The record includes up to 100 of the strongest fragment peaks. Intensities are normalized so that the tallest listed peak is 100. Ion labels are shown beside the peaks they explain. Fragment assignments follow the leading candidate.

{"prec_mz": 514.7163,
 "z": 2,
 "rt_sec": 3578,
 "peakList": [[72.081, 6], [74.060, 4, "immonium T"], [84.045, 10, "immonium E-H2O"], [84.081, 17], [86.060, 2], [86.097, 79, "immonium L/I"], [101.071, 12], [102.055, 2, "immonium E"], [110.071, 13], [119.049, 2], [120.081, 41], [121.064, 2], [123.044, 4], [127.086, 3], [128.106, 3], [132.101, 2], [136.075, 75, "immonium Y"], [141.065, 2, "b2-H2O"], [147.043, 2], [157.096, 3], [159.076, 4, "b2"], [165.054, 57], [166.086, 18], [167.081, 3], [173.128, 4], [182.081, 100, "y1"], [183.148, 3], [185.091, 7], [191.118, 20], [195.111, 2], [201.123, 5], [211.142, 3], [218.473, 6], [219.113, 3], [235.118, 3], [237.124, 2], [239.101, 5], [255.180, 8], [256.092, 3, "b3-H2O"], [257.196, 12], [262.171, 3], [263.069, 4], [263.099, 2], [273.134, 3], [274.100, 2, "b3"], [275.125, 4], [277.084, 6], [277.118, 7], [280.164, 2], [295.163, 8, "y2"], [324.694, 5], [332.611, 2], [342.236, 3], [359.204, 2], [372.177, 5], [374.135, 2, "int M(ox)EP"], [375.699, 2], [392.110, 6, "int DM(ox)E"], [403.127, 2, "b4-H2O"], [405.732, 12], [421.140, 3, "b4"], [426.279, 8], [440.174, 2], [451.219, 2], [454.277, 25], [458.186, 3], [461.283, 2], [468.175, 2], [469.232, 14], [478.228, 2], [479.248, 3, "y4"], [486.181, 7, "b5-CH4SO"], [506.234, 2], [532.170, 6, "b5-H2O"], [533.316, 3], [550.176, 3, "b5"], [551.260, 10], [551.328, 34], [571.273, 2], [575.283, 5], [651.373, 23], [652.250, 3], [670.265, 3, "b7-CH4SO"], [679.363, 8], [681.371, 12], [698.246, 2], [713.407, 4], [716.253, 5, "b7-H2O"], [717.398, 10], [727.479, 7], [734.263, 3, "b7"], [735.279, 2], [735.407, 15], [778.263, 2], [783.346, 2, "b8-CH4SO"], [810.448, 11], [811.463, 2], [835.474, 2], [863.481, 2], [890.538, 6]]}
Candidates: {"GTDM(ox)EPSLY": 0.99}
Chemical formula: C43H65N9O18S; Precursor mass error: +1.2 ppm; Neutral mass: 1027.418 Da
Likely also present: SPRIPPSQF [z=2] - y1 166.09, b2 185.09, b4 454.28, y4 478.23, b5 551.33, y5 575.28, b7 735.41

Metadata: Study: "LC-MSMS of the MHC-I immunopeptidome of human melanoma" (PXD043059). Source organism: Homo sapiens. Sample details: extract: MHC class I immunoprecipitated peptides. The experiment did not involve protease digestion of the sample. The instrument was orbitrap.